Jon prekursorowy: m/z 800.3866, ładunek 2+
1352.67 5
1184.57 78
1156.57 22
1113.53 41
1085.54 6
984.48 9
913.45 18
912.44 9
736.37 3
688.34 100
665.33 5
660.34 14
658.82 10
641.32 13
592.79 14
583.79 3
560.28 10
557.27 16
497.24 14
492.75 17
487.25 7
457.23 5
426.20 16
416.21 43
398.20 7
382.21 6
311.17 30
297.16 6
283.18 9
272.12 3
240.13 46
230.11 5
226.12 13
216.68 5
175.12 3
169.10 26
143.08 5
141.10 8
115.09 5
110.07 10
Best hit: RSSSAAQPQAEAPAAAS (prob. 99%)
Modified residues: none; Monoisotopic mass: 1598.7649 Da; Cleavages seen: 7 of 16; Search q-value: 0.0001; Species: Frankia alni; Observed mass: 1598.759 Da; Residues the ladder does not order: R1-A6, P8-Q9, P13-A14, A15-S17
Peak annotations: {"int AA-CO": 115.09, "int AP-CO": 141.10, "int AA": 143.08, "int AP": 169.10, "int QP": 226.12, "y3-H2O+": 230.11, "int APA": 240.13, "int AEA": 272.12, "int AQP": 297.16, "int APAA": 311.17, "y5-H2O+": 398.20, "y5+": 416.21, "int PQAE": 426.20, "b9++": 457.23, "y6+": 487.25, "b10++": 492.75, "int PQAEA": 497.24, "b11++": 557.27, "b6+": 560.28, "b12-H2O++": 583.79, "b12++": 592.79, "a7+": 660.34, "b7+": 688.34, "y10+": 912.44, "b9+": 913.45, "b10+": 984.48, "b11+": 1113.53, "a12+": 1156.57, "b12+": 1184.57, "b14+": 1352.67}

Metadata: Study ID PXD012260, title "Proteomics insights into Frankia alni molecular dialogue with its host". The sample derives from Frankia alni ACN14a. Experimental condition: strain: ACN14a. enzyme=trypsin. Acquired on Q Exactive.